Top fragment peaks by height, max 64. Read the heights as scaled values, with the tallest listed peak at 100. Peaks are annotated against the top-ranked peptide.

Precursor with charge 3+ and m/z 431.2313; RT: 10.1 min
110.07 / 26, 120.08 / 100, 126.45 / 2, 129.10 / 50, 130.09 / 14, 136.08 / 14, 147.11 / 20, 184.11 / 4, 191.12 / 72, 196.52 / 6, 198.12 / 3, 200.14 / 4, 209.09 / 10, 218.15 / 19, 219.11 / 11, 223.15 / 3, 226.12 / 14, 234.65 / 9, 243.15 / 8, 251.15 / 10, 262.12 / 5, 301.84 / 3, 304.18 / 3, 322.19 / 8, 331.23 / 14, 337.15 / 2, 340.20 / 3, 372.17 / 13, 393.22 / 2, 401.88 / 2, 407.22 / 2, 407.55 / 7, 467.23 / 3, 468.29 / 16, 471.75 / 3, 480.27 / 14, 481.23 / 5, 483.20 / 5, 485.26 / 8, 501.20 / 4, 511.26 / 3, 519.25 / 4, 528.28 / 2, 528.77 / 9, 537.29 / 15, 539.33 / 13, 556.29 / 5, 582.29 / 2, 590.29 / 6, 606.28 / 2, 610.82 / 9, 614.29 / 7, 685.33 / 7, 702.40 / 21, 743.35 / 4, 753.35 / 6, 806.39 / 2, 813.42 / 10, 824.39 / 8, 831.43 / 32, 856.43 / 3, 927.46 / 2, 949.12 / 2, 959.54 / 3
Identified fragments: 147.11 -> y1 +K | 218.15 -> y2 +A | 331.23 -> y3 +L | 468.29 -> y4 +H | 234.65 -> y4^2+ | 539.33 -> y5 +A | 702.40 -> y6 +Y | 831.43 -> y7 +E | 959.54 -> y8 +K | 480.27 -> y8^2+ | 537.29 -> y9^2+ +N | 610.82 -> y10^2+ +F | 407.55 -> y10^3+ | 219.11 -> b2 +AF | 590.29 -> b5 +NKE | 753.35 -> b6 +Y | 824.39 -> b7 +A | 481.23 -> b8^2+ +H | 129.10 -> y1-H2O | 130.09 -> y1-NH3 | 200.14 -> y2-H2O | 813.42 -> y7-H2O | 407.22 -> y7-H2O^2+ | 471.75 -> y8-NH3^2+ | 528.28 -> y9-H2O^2+ | 806.39 -> b7-H2O | 528.77 -> b9-H2O^2+ | 191.12 -> a2 | 223.15 -> internal-HL-CO | 243.15 -> internal-NK | 251.15 -> internal-HL | 262.12 -> internal-FN | 322.19 -> internal-AHL | 393.22 -> internal-AHLA | 110.07 -> imm H | 120.08 -> imm F | 136.08 -> imm Y
Best hit: AFNKEYAHLAK
Confidence in the match: high
Not ruled out: nothing close
Modifications: none; Monoisotopic mass: 1290.6721 Da; Intensity explained: 82%; Backbone bonds with an ion: 10 of 10; Protein match: Isovaleryl-CoA dehydrogenase (SMACR_05027, A0A8S9A244); Precursor neutral mass: 1290.672 Da; Residues the ladder does not order: none

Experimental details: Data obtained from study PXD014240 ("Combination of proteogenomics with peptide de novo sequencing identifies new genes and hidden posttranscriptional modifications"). The sample originates from Sordaria macrospora. Recorded for this sample: strain: R19027 (wild type); genotype: wild type; genome: PRJNA391581; material: mycelium; time: 7 days; medium: BMM liquid medium; method: trypsin digestion, pH 8. The proteins were cleaved with trypsin.